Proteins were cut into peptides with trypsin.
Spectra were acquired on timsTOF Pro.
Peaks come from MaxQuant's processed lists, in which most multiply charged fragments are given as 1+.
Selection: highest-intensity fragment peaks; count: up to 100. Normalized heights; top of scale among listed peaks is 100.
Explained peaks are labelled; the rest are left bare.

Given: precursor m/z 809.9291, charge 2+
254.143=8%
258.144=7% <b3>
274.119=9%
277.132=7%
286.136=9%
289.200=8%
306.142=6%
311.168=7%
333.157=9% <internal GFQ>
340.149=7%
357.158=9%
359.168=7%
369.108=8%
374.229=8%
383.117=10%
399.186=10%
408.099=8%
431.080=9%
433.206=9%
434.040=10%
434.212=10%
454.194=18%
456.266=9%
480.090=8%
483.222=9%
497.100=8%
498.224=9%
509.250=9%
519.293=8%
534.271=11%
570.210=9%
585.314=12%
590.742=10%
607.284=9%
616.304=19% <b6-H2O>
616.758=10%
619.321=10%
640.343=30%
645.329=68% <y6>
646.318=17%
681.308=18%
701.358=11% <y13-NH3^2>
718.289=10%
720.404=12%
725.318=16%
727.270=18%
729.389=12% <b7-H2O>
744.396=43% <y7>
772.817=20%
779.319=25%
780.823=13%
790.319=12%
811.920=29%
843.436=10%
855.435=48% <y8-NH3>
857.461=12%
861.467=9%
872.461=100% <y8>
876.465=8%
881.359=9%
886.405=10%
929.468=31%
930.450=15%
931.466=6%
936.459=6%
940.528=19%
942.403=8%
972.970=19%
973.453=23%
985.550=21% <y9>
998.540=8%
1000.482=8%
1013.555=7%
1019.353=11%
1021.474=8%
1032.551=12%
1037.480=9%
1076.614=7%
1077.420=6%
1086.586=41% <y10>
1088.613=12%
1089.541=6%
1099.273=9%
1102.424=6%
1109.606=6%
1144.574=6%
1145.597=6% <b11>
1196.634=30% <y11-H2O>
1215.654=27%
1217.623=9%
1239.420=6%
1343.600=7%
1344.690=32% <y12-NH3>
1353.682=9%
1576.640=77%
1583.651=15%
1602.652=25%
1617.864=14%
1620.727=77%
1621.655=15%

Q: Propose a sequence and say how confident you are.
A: SLGFQTIQVGNQQAK
Certainty: 99%
Other possibilities: none found